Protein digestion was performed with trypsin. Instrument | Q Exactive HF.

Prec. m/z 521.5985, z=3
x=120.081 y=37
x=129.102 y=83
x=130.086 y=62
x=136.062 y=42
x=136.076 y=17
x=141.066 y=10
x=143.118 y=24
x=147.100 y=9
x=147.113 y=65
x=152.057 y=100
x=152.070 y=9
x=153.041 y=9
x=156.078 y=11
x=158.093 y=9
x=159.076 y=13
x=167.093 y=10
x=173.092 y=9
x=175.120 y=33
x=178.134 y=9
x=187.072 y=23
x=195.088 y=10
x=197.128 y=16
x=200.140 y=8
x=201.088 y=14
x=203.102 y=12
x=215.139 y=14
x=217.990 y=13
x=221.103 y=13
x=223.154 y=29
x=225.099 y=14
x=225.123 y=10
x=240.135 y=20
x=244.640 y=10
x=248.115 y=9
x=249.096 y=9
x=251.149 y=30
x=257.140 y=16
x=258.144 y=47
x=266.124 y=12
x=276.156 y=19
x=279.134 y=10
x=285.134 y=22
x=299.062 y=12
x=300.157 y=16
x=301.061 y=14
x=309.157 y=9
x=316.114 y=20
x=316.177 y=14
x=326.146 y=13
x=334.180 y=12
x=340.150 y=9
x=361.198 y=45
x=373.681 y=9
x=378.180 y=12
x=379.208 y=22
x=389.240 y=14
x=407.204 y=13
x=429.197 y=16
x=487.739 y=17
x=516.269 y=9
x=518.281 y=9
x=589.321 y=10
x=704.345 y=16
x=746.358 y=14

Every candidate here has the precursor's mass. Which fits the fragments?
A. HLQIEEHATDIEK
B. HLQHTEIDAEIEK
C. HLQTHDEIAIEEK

HLQHTEIDAEIEK, option B. The b and y ions that match come to 6 for A, 13 for B and 9 for C.

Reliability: 99%
Peak identities:
ion	m/z
y1	147.113
y2	276.156
y3	389.240
y4	518.281
y5	589.321
y6	704.345
b2	251.149
b3	379.208
b4	516.269
b5++	309.157
b6	746.358
b6++	373.681
b8++	487.739
y1-H2O	129.102
y1-NH3	130.086
y2-H2O	258.144
b3-H2O	361.198
b5-H2O++	300.157
a2	223.154
internal-DAE	316.114
internal-EIDA	429.197